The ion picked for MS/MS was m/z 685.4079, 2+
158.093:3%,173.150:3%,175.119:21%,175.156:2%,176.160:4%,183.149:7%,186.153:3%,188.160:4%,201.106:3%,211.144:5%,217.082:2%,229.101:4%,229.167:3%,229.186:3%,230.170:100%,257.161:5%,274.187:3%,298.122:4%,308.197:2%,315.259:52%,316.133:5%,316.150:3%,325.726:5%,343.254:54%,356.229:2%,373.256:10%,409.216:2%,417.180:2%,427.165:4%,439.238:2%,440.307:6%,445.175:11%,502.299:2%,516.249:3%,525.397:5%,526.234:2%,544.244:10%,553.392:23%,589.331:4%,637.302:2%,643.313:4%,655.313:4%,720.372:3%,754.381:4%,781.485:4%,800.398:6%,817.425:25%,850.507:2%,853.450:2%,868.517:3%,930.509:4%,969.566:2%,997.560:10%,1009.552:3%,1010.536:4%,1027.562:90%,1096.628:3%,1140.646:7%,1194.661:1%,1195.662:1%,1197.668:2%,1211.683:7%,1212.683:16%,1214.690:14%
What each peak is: 158.093 = y1-NH3, 175.119 = y1, 183.149 = int PL-CO, 201.106 = int PM-CO, 211.144 = int PL, 217.082 = int SE, 229.101 = int PM, 230.170 = intact tag, 257.161 = y2-NH3, 274.187 = y2, 298.122 = int PMS-H2O, 308.197 = int PLP, 315.259 = a1, 316.133 = int PMS, 316.150 = int SEV, 343.254 = b1, 356.229 = y3-NH3, 373.256 = y3, 409.216 = y7^2, 439.238 = int PLPM, 440.307 = b2, 445.175 = int PMSE, 502.299 = y4, 525.397 = a3, 544.244 = int PMSEV, 553.392 = b3, 589.331 = y5, 643.313 = int PMSEVV, 655.313 = int PLPMSE, 720.372 = y6, 781.485 = b5, 800.398 = y7-NH3, 817.425 = y7, 850.507 = b6-H2O, 868.517 = b6, 930.509 = y8, 969.566 = a7, 997.560 = b7, 1009.552 = y9-H2O, 1010.536 = y9-NH3, 1027.562 = y9, 1096.628 = b8
Sequence: (tmt)-LPLPMSEVVR (prob. 0.99)
Molecular formula: C59[13C]4H109N14[15N]O16S
Backbone bonds with an ion: 9 of 9

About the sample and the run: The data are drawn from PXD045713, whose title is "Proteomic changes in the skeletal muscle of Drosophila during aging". Species sampled: Drosophila melanogaster. Sample details: run type: fraction series; strain: w1118; material: thorax (skeletal muscle), male; mixed conditions: age 1 week and 8 weeks; fraction: 8. Proteolysis: trypsin. Instrument: Orbitrap Fusion, HCD.